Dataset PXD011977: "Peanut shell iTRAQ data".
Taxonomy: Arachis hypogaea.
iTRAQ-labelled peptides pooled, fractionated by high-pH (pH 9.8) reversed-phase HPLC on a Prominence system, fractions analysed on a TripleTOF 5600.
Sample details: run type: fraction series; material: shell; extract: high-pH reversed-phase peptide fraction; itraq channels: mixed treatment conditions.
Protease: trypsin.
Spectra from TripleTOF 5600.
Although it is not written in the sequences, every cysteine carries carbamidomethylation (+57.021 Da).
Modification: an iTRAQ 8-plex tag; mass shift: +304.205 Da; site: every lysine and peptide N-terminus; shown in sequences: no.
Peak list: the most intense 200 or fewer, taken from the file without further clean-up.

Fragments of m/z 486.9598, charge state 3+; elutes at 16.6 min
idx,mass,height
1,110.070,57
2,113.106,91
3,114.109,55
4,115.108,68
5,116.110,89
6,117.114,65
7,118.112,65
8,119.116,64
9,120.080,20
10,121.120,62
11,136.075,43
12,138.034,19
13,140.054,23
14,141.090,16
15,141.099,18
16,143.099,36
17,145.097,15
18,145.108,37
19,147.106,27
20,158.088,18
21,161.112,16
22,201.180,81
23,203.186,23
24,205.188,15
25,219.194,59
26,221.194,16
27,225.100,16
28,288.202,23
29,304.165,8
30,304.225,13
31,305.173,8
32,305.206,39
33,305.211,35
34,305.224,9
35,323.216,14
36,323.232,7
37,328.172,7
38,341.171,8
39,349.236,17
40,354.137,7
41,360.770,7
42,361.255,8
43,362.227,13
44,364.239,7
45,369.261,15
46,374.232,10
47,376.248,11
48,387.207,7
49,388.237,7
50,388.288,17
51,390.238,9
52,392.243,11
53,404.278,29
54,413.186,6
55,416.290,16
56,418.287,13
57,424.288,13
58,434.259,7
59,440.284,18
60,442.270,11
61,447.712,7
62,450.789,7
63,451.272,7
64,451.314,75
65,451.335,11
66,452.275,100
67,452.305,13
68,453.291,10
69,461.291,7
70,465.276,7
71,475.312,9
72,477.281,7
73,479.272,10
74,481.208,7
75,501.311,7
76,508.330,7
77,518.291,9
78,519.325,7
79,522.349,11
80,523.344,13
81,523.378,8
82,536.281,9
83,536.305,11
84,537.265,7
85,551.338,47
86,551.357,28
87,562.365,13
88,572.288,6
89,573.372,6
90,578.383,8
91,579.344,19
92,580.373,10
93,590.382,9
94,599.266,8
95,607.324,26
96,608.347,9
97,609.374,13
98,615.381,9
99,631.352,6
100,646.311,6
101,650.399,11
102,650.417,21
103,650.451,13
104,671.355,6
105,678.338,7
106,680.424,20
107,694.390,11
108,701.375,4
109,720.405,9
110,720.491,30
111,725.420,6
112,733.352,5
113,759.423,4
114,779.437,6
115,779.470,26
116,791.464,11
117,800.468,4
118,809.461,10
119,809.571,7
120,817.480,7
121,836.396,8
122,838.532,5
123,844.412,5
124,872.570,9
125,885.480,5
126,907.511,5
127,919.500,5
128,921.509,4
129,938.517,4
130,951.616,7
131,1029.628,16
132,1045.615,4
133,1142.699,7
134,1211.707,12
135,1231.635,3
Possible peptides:
  FVVEASAK (prob. 99%)
Molecular formula: C53[13C]14H111N15[15N]2O18 | Precursor mass error: -8.7 ppm | Bond coverage: 7 of 7 | Source protein: NmrA-like domain-containing protein (Ahy_A07g035517, A0A445CEB3) | Protein's organism: Arachis hypogaea | Precursor neutral mass: 1457.858 Da
Fragment annotation: tag reporter 113.106, tag reporter 114.109, tag reporter 115.108, tag reporter 116.110, tag reporter 117.114, tag reporter 118.112, tag reporter 119.116, tag reporter 121.120, cleaved tag 305.211, a1 424.288, y1 451.314, b1 452.275, y2 522.349, a2 523.344, b2 551.357, y3 609.374, b3 650.417, y4 680.424, b4 779.470, y5-H2O 791.464, y5 809.461, b6-H2O 919.500